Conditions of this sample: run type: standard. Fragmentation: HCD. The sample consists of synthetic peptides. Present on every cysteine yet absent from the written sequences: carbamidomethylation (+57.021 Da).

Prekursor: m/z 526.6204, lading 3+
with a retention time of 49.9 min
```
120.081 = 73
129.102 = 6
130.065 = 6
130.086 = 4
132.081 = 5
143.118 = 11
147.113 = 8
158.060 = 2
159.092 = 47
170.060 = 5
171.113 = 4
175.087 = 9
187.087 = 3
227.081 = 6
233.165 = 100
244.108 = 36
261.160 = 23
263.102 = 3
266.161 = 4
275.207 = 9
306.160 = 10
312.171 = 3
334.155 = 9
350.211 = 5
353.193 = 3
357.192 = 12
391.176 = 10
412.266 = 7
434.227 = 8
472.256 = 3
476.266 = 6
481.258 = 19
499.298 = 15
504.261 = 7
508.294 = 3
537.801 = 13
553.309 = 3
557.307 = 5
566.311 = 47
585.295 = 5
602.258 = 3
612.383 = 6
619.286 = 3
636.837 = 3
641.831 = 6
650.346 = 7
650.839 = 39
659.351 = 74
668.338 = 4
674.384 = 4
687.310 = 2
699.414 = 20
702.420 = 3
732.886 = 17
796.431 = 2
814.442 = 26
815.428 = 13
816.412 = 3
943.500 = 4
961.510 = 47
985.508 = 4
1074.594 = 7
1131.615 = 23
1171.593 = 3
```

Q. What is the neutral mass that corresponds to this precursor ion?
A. Take the m/z, subtract 1.00728, multiply what remains by 3, and you get 1576.839 Da.

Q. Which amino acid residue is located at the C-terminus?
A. Lysine, written K.

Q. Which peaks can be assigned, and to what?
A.
ion	m/z
y1+	147.113
y2+	275.207
y3+	412.266
y4+	499.298
y5+	612.383
y6+	699.414
y6++	350.211
y7+	814.442
y8+	961.510
y8++	481.258
y9+	1074.594
y9++	537.801
y10+	1131.615
y10++	566.311
y11++	659.351
y12++	732.886
b2+	261.160
b4+	504.261
y1-H2O+	129.102
y1-NH3+	130.086
y7-H2O+	796.431
y8-H2O+	943.500
y8-H2O++	472.256
y10-H2O++	557.307
y11-H2O++	650.346
y11-NH3++	650.839
a2+	233.165
a4+	476.266
int GI-CO	143.118
int GI	171.113
int WG	244.108
int FD	263.102
int HK	266.161
int FW-CO	306.160
int FW	334.155
int SHK	353.193
int WGI	357.192
int FWG	391.176
imm F	120.081
imm W	159.092

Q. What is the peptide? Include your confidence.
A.
1. LFWGIFDSLSHKK [0.99]

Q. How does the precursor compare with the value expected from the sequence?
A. Theoretical m/z = 526.6207, thus error = -0.5 ppm.

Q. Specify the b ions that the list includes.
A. b2 and b4.

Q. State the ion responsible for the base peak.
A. m/z 233.165 = a2+; the first 2 residues (LF), charge 1+, minus CO.